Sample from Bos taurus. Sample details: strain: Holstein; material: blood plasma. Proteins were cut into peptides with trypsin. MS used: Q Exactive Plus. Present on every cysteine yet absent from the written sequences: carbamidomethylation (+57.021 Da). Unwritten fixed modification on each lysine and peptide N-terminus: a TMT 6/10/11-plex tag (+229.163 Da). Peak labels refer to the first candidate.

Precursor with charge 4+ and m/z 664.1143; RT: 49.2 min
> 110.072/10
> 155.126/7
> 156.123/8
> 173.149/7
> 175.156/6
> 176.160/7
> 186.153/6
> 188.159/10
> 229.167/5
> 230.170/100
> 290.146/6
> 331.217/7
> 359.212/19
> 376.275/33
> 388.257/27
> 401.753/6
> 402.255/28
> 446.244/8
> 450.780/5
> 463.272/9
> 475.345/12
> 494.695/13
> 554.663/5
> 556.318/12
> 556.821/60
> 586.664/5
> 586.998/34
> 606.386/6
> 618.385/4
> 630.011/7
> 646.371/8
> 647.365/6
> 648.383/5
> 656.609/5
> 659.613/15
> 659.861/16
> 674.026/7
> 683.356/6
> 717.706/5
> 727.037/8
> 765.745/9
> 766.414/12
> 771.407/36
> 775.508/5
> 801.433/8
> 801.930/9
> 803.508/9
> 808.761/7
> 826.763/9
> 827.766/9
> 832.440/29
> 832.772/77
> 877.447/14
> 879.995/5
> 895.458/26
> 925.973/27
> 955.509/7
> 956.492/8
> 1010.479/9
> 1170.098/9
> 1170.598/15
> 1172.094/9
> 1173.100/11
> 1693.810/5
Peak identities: 376.28 = y1 +K, 475.35 = y2 +V, 606.39 = y3 +M, 766.41 = y4 +C, 895.46 = y5 +E, 1010.48 = y6 +D, 771.41 = y9++ +SSK, 877.45 = y11++ +PD, 925.97 = y12++ +P, 765.75 = y14+++ +SK, 359.21 = b1 +E, 446.24 = b2 +S, 803.51 = b3 +K, 402.26 = b3++, 450.78 = b4++ +P, 556.82 = b6++ +PD, 880.00 = b10++, 587.00 = b10+++, 630.01 = b11+++ +E, 683.36 = b12+++ +C, 727.04 = b13+++ +M, 331.22 = a1, 775.51 = a3, 659.61 = parent-H2O++++, 659.86 = parent-NH3++++, 230.17 = intact tag
Plausible peptides:
1. ESKPPDSSKDECMVK: almost certain, 99%
Formula: C102[13C]16H197N23[15N]4O36S2 | Mass error: +0.3 ppm | Bond coverage: 11 of 14 | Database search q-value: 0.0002 | From protein: Serotransferrin (TF, Q29443) | Location: 351-365 | Organism: Bos taurus | Measured neutral mass: 2652.428 Da | Order not fixed by the main ion series: P5-D6, S7-K9